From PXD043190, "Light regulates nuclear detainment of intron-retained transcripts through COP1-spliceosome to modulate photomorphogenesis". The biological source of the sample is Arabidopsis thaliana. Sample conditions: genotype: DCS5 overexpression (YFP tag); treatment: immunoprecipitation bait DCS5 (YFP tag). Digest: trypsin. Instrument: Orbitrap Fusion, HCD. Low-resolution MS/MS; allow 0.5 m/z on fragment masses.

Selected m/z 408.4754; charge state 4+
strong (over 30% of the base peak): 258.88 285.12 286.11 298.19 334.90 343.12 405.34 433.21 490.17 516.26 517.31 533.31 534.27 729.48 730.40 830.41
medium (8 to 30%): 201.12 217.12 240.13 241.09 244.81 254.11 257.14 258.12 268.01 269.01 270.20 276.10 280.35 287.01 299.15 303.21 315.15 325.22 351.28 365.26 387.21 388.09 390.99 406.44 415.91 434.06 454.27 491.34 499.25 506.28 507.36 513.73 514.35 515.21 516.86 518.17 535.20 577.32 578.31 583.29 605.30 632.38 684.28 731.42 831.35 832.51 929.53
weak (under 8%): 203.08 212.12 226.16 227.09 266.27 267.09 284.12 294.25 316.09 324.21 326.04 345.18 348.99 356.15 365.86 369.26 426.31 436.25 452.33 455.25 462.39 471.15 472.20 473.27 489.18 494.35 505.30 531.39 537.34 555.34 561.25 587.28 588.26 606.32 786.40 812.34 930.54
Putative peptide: REFTAPVTPVKEEK
Certainty: 99%
Close rivals: none in contention
Theoretical neutral mass: 1629.8726 Da
Explained intensity: 50%
Cleavages seen: 11 of 13
Neutral mass: 1629.872 Da
Order not fixed by the main ion series: R1-E2, E13-K14
Peak identities: 516.26 [b4-H2O or y4-NH3], 534.27 [b4], 729.48 [y6], 286.11 [b2], 830.41 [y7], 730.40 [y6 isotope], 533.31 [y4], 405.34 [y3 or a3], 433.21 [b3], 343.12 [y9+++], 535.20 [b4 isotope], 506.28 [a4], 577.32 [a5], 217.12 [b3++], 258.12 [a2 or y2-H2O], 831.35 [y7 isotope], 605.30 [b5], 387.21 [y3-H2O], 415.91 [y7++], 365.26 [y6++], 276.10 [y2], 929.53 [y8], 632.38 [y5], 513.73 [y9++], 303.21 [b5++], 606.32 [b5 isotope], 930.54 [y8 isotope], 203.08 [y3++], 587.28 [b5-H2O]